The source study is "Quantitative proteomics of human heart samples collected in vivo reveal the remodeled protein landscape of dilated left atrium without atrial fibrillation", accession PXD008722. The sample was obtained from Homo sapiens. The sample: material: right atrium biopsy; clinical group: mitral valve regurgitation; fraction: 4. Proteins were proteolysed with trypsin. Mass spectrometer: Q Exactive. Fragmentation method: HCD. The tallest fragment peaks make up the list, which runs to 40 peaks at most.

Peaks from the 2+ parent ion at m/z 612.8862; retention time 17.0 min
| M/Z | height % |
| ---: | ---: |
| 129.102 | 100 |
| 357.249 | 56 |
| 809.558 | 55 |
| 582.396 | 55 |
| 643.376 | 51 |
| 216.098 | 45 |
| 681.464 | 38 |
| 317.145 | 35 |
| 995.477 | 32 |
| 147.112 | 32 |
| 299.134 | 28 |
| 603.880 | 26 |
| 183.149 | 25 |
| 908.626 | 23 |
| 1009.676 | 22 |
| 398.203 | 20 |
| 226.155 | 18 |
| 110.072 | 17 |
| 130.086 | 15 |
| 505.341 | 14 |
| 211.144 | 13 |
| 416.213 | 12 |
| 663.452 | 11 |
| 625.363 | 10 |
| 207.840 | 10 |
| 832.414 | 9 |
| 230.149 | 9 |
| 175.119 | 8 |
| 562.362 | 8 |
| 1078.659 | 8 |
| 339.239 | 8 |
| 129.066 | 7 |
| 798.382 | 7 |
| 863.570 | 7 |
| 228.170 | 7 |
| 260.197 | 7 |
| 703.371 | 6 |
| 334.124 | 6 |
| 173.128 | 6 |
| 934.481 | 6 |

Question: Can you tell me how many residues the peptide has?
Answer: Peptide length = 11 residues.

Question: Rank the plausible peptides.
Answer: TNTVKVPKPIK (99%)

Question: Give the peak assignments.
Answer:
m/z 147.112: y1 +K
m/z 260.197: y2 +I
m/z 357.249: y3 +P
m/z 582.396: y5 +PK
m/z 681.464: y6 +V
m/z 809.558: y7 +K
m/z 908.626: y8 +V
m/z 1009.676: y9 +T
m/z 505.341: y9++
m/z 562.362: y10++ +N
m/z 216.098: b2 +TN
m/z 317.145: b3 +T
m/z 416.213: b4 +V
m/z 643.376: b6 +KV
m/z 1078.659: b10
m/z 129.102: y1-H2O
m/z 130.086: y1-NH3
m/z 339.239: y3-H2O
m/z 299.134: b3-H2O
m/z 398.203: b4-H2O
m/z 625.363: b6-H2O
m/z 603.880: parent-H2O++
m/z 183.149: internal-PI-CO
m/z 211.144: internal-PI
m/z 226.155: internal-PK
m/z 228.170: internal-VK